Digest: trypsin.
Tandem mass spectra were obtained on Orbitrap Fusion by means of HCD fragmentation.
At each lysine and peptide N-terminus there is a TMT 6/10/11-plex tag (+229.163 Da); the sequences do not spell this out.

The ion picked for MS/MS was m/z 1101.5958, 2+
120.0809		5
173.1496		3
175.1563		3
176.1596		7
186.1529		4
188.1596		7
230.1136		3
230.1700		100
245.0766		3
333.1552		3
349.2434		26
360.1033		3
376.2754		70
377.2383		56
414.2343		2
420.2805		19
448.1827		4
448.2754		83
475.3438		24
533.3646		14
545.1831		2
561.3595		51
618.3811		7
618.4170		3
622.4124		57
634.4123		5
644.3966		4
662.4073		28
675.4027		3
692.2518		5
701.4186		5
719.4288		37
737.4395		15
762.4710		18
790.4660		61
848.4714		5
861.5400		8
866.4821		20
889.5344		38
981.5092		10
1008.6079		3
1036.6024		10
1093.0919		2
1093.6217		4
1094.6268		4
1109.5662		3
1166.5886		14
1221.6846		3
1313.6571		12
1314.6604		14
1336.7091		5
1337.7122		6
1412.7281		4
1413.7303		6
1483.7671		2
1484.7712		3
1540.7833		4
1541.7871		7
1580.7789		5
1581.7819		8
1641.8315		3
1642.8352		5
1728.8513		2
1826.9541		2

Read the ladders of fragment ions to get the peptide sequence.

From precursor m/z 1101.5958 and charge 2+, the neutral mass comes to 2201.177 Da.

y series (read from the C-terminus; start 19.018, water plus a proton):
y1 376.2754: +357.2576 = K(+229.16)
y2 475.3438: +99.0684 = V
y3 622.4124: +147.0686 = F
y4 737.4395: +115.0271 = D
y5 866.4821: +129.0426 = E
y6 981.5092: +115.0271 = D
y7 1109.5662: +128.0570 = Q
y8 1166.5886: +57.0224 = G
y9 1313.6571: +147.0685 = F
y10 1412.7281: +99.0710 = V
y11 1483.7671: +71.0390 = A
y12 1540.7833: +57.0162 = G
y13 1641.8315: +101.0482 = T
Taking the last y ion from MH+ leaves 560.35 = unidentified residues

Reading the b ions from the N-terminus, with a proton (1.007) as the start:
b1 377.2383: +376.2310 = F with the terminal +229.16
b2 448.2754: +71.0371 = A
b3 561.3595: +113.0841 = L/I
b4 662.4073: +101.0478 = T
b5 719.4288: +57.0215 = G
b6 790.4660: +71.0372 = A
b7 889.5344: +99.0684 = V
b8 1036.6024: +147.0680 = F
b9 1093.6217: +57.0193 = G
b10 1221.6846: +128.0629 = Q
b11 1336.7091: +115.0245 = D
b13 1580.7789: +244.0698 = perhaps D + E, or M(+15.99) + P (order unknown)
From the last b ion up to MH+ less water: 603.39 = unidentified residues

The matching sequence is FALTGAVFGQDEDFVK, which has a calculated mass of 2201.177 Da. The mass differences alone cannot distinguish L from I.

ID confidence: high
Fragment annotation:
376.2754	y1
475.3438	y2
622.4124	y3
737.4395	y4
866.4821	y5
981.5092	y6
1109.5662	y7
1166.5886	y8
1313.6571	y9
1412.7281	y10
1483.7671	y11
1540.7833	y12
1641.8315	y13
377.2383	b1
448.2754	b2
561.3595	b3
662.4073	b4
719.4288	b5
790.4660	b6
889.5344	b7
1036.6024	b8
1093.6217	b9
1221.6846	b10
1336.7091	b11
1580.7789	b13
848.4714	y5-H2O
644.3966	b4-H2O
701.4186	b5-H2O
349.2434	a1
420.2805	a2
533.3646	a3
634.4123	a4
762.4710	a6
861.5400	a7
1008.6079	a8
1093.0919	prec-NH3^2+
230.1136	internal TGA
245.0766	internal DE
333.1552	internal FGQ
360.1033	internal DED
448.1827	internal FGQD
120.0809	immonium F
230.1700	whole tag
1094.6268	b9 iso1
1314.6604	y9 iso1
1337.7122	b11 iso1
1413.7303	y10 iso1
1484.7712	y11 iso1
1541.7871	y12 iso1
1581.7819	b13 iso1
1642.8352	y13 iso1